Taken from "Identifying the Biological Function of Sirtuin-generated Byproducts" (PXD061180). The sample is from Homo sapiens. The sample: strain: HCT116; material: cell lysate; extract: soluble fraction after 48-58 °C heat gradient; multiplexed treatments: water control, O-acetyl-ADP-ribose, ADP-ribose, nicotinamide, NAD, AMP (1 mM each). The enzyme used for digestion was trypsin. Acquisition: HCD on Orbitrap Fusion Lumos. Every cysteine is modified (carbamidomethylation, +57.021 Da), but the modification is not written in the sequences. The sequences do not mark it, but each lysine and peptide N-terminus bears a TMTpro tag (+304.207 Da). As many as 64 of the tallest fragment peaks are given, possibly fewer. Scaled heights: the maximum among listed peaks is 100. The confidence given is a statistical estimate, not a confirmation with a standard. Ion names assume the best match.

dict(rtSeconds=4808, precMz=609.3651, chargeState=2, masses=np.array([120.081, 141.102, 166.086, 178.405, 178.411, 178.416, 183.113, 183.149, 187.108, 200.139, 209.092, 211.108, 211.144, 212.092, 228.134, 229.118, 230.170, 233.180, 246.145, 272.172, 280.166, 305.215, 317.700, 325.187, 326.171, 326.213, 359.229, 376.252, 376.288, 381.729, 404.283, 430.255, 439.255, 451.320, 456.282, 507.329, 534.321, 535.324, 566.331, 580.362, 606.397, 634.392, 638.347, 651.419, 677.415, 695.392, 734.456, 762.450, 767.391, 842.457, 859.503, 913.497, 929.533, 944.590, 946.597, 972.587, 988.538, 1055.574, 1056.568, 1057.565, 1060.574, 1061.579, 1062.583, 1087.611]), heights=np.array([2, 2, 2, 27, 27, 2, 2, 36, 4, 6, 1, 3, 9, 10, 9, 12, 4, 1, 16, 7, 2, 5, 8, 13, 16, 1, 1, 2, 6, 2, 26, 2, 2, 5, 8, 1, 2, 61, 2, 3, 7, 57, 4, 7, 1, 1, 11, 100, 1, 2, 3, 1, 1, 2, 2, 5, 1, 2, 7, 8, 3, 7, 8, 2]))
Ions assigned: y2 246.145, y3 359.229, y4 456.282, b1 404.283, b2 535.324, b3 634.392, b4 762.450, b5 859.503, b6 972.587, y2-H2O 228.134, y2-NH3 229.118, y4-NH3 439.255, a1 376.288, a2 507.329, a3 606.397, a4 734.456, a6 944.590, internal PI-CO 183.149, internal PI 211.144, internal VQP 325.187, tag ion 305.215
Matches:
  VMVQPINL	secure, 99%
Modifications: only the fixed ones; Chemical formula: C49[13C]7H97N11[15N]2O14S; Calculated mass: 1216.7174 Da; Mass error: -1.5 ppm; Share of listed intensity explained: 66%; Bond coverage: 6 of 7; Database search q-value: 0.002; Protein match: Small nuclear ribonucleoprotein E (SNRPE, P62304); Protein positions: 13-20; Species: Homo sapiens; Specificity: one end was not made by the enzyme; Order not fixed by the main ion series: N7-L8